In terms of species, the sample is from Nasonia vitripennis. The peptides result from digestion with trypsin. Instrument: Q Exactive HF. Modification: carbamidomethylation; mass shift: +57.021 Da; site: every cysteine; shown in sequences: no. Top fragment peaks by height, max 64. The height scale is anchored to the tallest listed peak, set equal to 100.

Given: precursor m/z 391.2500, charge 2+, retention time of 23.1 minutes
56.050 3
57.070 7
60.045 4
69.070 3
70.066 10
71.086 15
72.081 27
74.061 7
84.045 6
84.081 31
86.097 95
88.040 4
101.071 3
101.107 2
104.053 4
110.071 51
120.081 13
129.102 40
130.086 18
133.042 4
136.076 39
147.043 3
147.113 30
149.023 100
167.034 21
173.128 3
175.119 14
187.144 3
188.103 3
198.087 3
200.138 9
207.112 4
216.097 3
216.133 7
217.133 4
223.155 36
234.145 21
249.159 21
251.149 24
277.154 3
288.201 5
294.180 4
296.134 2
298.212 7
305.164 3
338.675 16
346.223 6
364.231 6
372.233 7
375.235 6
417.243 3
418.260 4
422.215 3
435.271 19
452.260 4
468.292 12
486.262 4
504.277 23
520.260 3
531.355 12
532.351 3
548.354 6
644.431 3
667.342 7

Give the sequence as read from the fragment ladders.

Neutral precursor mass: 780.485 Da, from m/z 391.2500 at charge 2+.

y ladder, read from the C-terminal end, beginning with water plus a proton (19.018):
y1 147.113: +128.095 = K
y2 234.145: +87.032 = S
y4 418.260: +184.115 = a gap that may be A + L/I (this step gives no order)
y5 531.355: +113.095 = L/I
y6 644.431: +113.076 = L/I
From the last y ion to the whole peptide (MH+): 137.06 = H

b series | from N-terminus | start H+ (1.007):
b2 251.149: +250.142 = a gap that may be H + L/I (this step gives no order)
b3 364.231: +113.082 = L/I
b4 435.271: +71.040 = A
b5 548.354: +113.083 = L/I
How far from the last b ion to MH+ minus water? 215.13 = a gap that may be K + S (this step gives no order)

HILAISK matches; calculated mass 780.486 Da. The ladders do not distinguish L from I.

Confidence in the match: almost certain
Assignments:
60.045 → imm. S
84.081 → imm. K-NH3
86.097 → imm. L/I
101.107 → imm. K
110.071 → imm. H
129.102 → y1-H2O
130.086 → y1-NH3
147.113 → y1
216.133 → y2-H2O
223.155 → a2
234.145 → y2
251.149 → b2
298.212 → int ILA
346.223 → b3-H2O
364.231 → b3
418.260 → y4
435.271 → b4
531.355 → y5
548.354 → b5
644.431 → y6